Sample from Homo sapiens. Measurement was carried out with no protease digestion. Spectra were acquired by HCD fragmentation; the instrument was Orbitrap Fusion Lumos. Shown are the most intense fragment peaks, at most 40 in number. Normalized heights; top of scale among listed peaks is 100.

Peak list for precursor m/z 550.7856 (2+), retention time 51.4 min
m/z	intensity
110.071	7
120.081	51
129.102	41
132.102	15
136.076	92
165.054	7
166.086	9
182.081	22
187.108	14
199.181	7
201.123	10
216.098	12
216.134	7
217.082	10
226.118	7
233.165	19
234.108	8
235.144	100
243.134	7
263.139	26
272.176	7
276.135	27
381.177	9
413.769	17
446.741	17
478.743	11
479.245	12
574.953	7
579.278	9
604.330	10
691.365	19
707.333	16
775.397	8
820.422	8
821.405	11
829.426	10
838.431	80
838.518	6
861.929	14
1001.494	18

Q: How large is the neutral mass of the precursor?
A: M = (m/z − 1.00728) × 2 = 1099.557 Da.

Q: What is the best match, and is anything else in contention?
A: VYFSKSEQL
Probability: 0.99

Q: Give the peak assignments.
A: a2 = 235.14, immonium Y = 136.08, y7 = 838.43, immonium F = 120.08, b2 = 263.14, y6 = 691.37, y8 = 1001.49, y1 = 132.10, y7-NH3 = 821.41, y5 = 604.33, internal SE = 217.08, y7-H2O = 820.42, y2-NH3 = 243.13, internal SK = 216.13

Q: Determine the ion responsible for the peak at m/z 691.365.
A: The identity of the m/z 691.365 peak is y6: the last 6 residues (SKSEQL), charge 1+.

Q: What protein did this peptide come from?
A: Ephrin type-A receptor 2 (EPHA2, P29317), residues 574 to 582.

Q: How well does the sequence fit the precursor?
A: The error is +1.5 ppm relative to the theoretical m/z of 550.7848.